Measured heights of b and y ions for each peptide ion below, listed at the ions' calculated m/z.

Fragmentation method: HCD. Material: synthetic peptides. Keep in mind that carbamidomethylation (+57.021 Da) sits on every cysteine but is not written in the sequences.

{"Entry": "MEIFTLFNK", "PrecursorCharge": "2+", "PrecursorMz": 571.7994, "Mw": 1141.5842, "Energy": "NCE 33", "mass_to_charge": [1011.551,882.508,769.424,622.356,521.308,408.224,374.174,261.158,261.156,261.090,147.113], "rel": [15.4,37.0,51.4,34.1,17.8,36.3,10.1,31.0,31.0,100.0,9.2], "ion": ["y8","y7","y6","y5","y4","y3","b3","y4++","y2","b2","y1"]}

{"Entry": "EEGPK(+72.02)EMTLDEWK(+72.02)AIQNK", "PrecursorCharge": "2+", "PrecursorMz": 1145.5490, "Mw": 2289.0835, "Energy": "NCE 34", "mass_to_charge": [1677.815,1548.773,1417.732,1316.684,1203.600,1088.573,1087.498,959.531,773.452,742.325,613.283,573.336,544.252,502.298,389.214,261.156,259.092,147.113], "rel": [14.0,27.0,36.8,23.7,33.8,22.0,7.5,22.5,55.5,6.6,8.5,100.0,9.9,63.0,48.7,75.2,5.6,21.0], "ion": ["y13","y12","y11","y10","y9","y8","b9","y7","y6","b6","b5","y5","b9++","y4","y3","y2","b2","y1"]}

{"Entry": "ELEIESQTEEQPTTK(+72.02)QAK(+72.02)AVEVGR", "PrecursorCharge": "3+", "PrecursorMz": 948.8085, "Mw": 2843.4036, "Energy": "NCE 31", "mass_to_charge": [1528.833,1431.780,1413.638,1330.733,1316.585,1229.685,1188.527,1059.484,1029.569,972.458,930.441,901.510,830.473,829.394,764.920,716.394,701.335,665.870,630.357,614.303,559.320,485.261,460.251,451.259,415.740,372.177,331.209,243.134,232.140,175.119], "rel": [35.7,7.6,1.1,5.3,7.9,29.8,9.9,6.8,56.5,3.3,19.0,93.6,74.0,4.4,40.0,0.9,19.1,5.3,100.0,21.7,31.6,17.3,72.1,9.8,2.9,76.9,57.0,52.6,58.9,28.7], "ion": ["y13","y12","b12","y11","b11","y10","b10","b9","y9","b16++","b8","y8","y7","b7","y13++","y12++","b6","y11++","y6","b5","y5","b4","y4","y8++","y7++","b3","y3","b2","y2","y1"]}

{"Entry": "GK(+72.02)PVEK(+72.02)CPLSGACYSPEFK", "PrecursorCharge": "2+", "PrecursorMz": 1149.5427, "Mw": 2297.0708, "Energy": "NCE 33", "mass_to_charge": [1076.490,1058.461,783.425,770.372,758.334,607.309,583.309,520.277,454.266,423.224,355.198,294.181,258.145,147.113], "rel": [6.5,12.3,9.8,17.2,9.2,41.8,11.4,100.0,10.2,5.6,19.2,44.1,84.0,14.1], "ion": ["b18++","y9","b6","y6","y13++","y5","b5","y4","b4","y3","b3","y2","b2","y1"]}

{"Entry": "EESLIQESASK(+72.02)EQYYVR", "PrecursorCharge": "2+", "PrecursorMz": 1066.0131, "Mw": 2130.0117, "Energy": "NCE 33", "mass_to_charge": [1672.818,1559.734,1431.675,1302.632,1215.600,1144.563,1057.531,857.415,728.373,600.314,459.209,346.124,175.119], "rel": [40.5,100.0,85.4,94.9,49.7,68.0,43.8,42.3,36.3,24.5,40.1,56.8,53.7], "ion": ["y13","y12","y11","y10","y9","y8","y7","y6","y5","y4","b4","b3","y1"]}

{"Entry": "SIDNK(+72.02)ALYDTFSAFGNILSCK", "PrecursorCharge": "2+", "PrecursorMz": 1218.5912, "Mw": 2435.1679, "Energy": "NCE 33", "mass_to_charge": [814.430,791.408,701.346,630.309,597.288,430.193,316.150,201.123,147.113], "rel": [15.9,20.0,17.5,61.9,17.8,100.0,21.4,25.0,30.8], "ion": ["b7","y7","b6","b5","b10++","b4","b3","b2","y1"]}

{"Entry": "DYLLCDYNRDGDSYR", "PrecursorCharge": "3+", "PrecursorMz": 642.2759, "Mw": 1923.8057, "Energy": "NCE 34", "mass_to_charge": [823.865,767.323,712.290,710.781,630.766,597.263,573.252,434.699,425.214,392.182,338.182,299.135,279.098,175.119], "rel": [64.3,100.0,25.9,94.3,18.8,24.6,49.6,4.9,55.1,17.2,4.1,6.2,88.0,60.6], "ion": ["y13++","y12++","y6","y11++","y10++","y5","y9++","y7++","y3","b3","y2","y5++","b2","y1"]}

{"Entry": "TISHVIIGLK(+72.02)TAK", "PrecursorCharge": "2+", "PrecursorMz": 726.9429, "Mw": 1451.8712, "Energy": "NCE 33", "mass_to_charge": [1238.747,1151.715,1014.656,934.572,915.587,821.488,802.503,764.466,689.419,651.382,632.398,619.877,576.361,538.298,519.314,439.230,319.198,218.150,215.139,147.113], "rel": [18.4,16.2,69.7,7.7,100.0,7.4,50.5,12.9,56.0,18.9,7.6,22.7,35.4,45.4,11.5,39.9,18.3,11.8,30.4,49.5], "ion": ["y11","y10","y9","b9","y8","b8","y7","b7","y6","b6","y5","y11++","y10++","b5","y4","b4","y3","y2","b2","y1"]}

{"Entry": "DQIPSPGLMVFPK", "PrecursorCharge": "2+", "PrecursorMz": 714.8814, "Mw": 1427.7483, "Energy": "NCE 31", "mass_to_charge": [1185.670,1185.597,1072.586,975.533,888.501,808.420,791.448,734.427,695.336,621.343,593.339,536.797,490.302,488.270,454.230,444.754,396.228,391.234,357.177,244.166,244.093,147.113], "rel": [2.4,0.1,44.1,4.9,14.1,0.2,1.7,0.8,0.6,3.5,1.2,4.2,1.7,0.9,0.7,9.2,0.1,4.4,7.9,5.4,100.0,1.6], "ion": ["y11","b11","y10","y9","y8","b8","y7","y6","b7","y5","y11++","y10++","y4","y9++","b4","y8++","y7++","y3","b3","y2","b2","y1"]}

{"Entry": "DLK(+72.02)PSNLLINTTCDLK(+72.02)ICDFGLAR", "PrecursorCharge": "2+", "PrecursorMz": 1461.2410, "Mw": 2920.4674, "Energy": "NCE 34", "mass_to_charge": [1855.868,678.357,563.330,429.234,416.262,246.156,229.118,175.119], "rel": [20.9,31.1,100.0,64.3,28.5,13.7,7.3,27.4], "ion": ["y15","y6","y5","b3","y4","y2","b2","y1"]}